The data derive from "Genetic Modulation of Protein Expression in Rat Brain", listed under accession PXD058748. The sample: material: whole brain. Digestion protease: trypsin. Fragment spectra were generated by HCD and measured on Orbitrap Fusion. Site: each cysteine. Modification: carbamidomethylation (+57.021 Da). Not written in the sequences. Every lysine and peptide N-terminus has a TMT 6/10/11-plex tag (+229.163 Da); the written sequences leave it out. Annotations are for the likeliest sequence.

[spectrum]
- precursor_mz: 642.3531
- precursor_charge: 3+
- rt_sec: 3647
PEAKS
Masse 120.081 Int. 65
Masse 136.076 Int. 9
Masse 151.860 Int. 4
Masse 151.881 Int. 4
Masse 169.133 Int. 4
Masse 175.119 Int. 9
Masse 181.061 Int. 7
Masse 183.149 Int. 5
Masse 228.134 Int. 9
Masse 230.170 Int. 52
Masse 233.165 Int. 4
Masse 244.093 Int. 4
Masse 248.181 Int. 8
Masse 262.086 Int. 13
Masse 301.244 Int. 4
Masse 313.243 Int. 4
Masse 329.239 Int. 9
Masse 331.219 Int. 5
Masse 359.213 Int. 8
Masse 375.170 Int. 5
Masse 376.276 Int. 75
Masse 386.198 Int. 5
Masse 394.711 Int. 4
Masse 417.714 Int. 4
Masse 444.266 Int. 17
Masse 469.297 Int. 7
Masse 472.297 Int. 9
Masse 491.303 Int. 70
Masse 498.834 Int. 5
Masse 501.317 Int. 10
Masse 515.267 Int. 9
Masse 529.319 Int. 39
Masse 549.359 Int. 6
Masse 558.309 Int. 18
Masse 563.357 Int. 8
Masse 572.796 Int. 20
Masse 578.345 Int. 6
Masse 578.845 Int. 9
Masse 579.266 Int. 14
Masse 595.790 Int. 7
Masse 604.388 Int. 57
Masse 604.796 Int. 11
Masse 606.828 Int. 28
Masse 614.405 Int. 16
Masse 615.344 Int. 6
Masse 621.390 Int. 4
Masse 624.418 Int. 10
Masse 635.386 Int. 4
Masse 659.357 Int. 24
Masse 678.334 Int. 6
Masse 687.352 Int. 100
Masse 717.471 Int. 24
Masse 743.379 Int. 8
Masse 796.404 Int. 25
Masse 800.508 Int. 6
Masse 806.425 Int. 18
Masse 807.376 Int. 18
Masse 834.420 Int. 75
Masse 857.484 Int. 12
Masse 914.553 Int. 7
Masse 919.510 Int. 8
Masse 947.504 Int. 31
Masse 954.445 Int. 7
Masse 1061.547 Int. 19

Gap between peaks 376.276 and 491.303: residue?
The residue matching the gap of 115.027 is aspartate (D), residue mass 115.027.

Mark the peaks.
376.276: y1 | 491.303: y2 | 604.388: y3 | 717.471: y4 | 329.239: b1 | 444.266: b2 | 558.309: b3 | 687.352: b4 | 834.420: b5 | 947.504: b6 | 1061.547: b7 | 800.508: y5-CH4SO | 914.553: y6-CH4SO | 301.244: a1 | 659.357: a4 | 806.425: a5 | 919.510: a6 | 228.134: int LN | 244.093: int NE | 262.086: int NM(+15.99) | 375.170: int LNM(+15.99) | 120.081: imm(F) | 230.170: whole tag

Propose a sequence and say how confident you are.
VDNEFLNM(+15.99)LLDK
Confidence: 0.99
Other possibilities: none in contention

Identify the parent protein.
Splicing factor, arginine/serine-rich 14 (Predicted) (Sugp2, A6KA71), residues 388 to 399.